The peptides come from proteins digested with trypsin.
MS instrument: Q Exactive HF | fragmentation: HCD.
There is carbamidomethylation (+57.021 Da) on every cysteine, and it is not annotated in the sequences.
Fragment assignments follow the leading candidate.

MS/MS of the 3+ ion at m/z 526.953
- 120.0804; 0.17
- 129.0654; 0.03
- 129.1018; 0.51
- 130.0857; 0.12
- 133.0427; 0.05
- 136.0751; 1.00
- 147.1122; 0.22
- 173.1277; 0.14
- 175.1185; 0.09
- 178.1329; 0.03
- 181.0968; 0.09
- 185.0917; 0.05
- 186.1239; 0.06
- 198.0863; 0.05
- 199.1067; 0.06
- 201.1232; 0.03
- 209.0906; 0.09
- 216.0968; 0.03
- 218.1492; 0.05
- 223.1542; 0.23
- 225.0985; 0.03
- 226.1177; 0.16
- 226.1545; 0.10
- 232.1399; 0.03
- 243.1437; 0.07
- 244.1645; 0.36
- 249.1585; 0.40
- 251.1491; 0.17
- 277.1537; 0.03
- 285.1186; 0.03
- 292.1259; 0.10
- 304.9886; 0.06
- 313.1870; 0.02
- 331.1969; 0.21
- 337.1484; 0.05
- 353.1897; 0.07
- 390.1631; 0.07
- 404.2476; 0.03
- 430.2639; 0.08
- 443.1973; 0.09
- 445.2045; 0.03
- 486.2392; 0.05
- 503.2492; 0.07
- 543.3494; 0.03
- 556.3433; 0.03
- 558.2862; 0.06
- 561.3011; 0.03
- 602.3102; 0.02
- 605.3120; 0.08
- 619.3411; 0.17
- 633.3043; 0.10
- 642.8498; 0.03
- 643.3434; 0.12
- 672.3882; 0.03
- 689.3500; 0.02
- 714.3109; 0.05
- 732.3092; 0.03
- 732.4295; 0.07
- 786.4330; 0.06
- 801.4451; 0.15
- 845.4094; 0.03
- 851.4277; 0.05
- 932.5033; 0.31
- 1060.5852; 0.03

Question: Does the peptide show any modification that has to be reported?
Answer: No, there is none to report.

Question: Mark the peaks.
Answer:
147.1122 → y1 +K
244.1645 → y2 +P
331.1969 → y3 +S
430.2639 → y4 +V
543.3494 → y5 +I
672.3882 → y6 +E
932.5033 → y8 +PY
277.1537 → b2 +LY
129.1018 → y1-H2O
130.0857 → y1-NH3
226.1545 → y2-H2O
313.1870 → y3-H2O
642.8498 → y11-H2O++
643.3434 → y11-NH3++
249.1585 → a2
185.0917 → SP internal
243.1437 → NK internal
292.1259 → YQ internal
390.1631 → PYE internal
503.2492 → PYEI internal
689.3500 → PYEIVS internal
136.0751 → immonium Y

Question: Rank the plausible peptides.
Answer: LYQNKPYEIVSPK - very high

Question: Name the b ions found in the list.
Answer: b2.

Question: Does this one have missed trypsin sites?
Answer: No site was missed.

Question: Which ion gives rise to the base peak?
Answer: Peak m/z 136.0751 -> immonium Y: the immonium ion of tyrosine.